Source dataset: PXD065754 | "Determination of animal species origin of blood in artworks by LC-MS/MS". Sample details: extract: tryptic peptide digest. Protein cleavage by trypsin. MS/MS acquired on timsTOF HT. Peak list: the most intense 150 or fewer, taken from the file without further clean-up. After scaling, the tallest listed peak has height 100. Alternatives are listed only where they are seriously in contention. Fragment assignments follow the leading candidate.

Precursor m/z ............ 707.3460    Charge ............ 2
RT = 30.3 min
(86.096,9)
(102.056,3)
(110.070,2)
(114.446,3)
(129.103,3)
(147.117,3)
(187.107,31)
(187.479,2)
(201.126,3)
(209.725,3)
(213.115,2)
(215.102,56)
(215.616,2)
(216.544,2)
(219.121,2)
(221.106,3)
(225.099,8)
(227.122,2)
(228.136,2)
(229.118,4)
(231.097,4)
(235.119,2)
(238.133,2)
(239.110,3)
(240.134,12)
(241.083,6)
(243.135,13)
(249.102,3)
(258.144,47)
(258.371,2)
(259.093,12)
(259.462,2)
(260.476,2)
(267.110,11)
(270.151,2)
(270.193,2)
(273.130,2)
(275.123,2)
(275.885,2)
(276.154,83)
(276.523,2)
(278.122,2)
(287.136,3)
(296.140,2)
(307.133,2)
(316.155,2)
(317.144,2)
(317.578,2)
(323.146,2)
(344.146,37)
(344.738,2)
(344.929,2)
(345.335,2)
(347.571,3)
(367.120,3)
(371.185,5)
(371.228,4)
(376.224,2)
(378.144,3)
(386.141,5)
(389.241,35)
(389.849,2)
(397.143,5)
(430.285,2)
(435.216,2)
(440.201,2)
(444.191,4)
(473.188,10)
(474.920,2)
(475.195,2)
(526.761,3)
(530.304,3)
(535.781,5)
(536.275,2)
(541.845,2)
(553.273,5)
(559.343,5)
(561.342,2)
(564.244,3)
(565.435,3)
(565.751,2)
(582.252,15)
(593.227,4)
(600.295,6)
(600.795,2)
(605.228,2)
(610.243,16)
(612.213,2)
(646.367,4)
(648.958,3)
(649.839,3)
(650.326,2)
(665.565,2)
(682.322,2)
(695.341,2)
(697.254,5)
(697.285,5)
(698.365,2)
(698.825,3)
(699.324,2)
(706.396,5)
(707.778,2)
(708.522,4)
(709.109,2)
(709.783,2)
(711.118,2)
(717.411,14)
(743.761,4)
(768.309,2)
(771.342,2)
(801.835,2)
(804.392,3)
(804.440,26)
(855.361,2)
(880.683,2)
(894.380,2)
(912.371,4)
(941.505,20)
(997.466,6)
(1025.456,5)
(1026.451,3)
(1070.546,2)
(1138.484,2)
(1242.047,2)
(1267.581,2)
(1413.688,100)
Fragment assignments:
| m/z | ion |
|---|---|
| 86.096 | immonium L/I |
| 102.056 | immonium E |
| 110.070 | immonium H |
| 129.103 | y1-H2O |
| 187.107 | a2 |
| 215.102 | b2 |
| 225.099 | internal HS |
| 229.118 | internal VE |
| 231.097 | internal EE-CO |
| 241.083 | internal EE-H2O |
| 243.135 | internal LE |
| 258.144 | y2-H2O |
| 259.093 | internal EE |
| 267.110 | internal EH |
| 276.154 | y2 |
| 316.155 | a3 |
| 344.146 | b3 |
| 371.228 | y3-H2O |
| 389.241 | y3 |
| 473.188 | b4 |
| 535.781 | y10^2+ |
| 559.343 | y5 |
| 582.252 | a5 |
| 600.295 | y11^2+ |
| 600.795 | y11^2+ isotope |
| 610.243 | b5 |
| 646.367 | y6 |
| 649.839 | y12^2+ |
| 697.285 | b6 |
| 698.825 | p-NH3^2+ |
| 699.324 | p-NH3^2+ isotope |
| 717.411 | y7 |
| 768.309 | b7 |
| 804.440 | y8 |
| 855.361 | b8 |
| 912.371 | b9 |
| 941.505 | y9 |
| 1025.456 | b10 |
| 1026.451 | b10 isotope |
| 1070.546 | y10 |
| 1267.581 | b12 |
| 1413.688 | p |
Likeliest peptide: DVEEHSASGILEK
Posterior probability: 0.99
Error: -0.6 ppm; Share of listed intensity explained: 73%; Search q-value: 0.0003; Protein: Anion exchange protein (SLC4A1, A0ABI7ZBZ1); Protein's organism: Felis catus; Precursor neutral mass: 1412.677 Da; Order taken from the database: none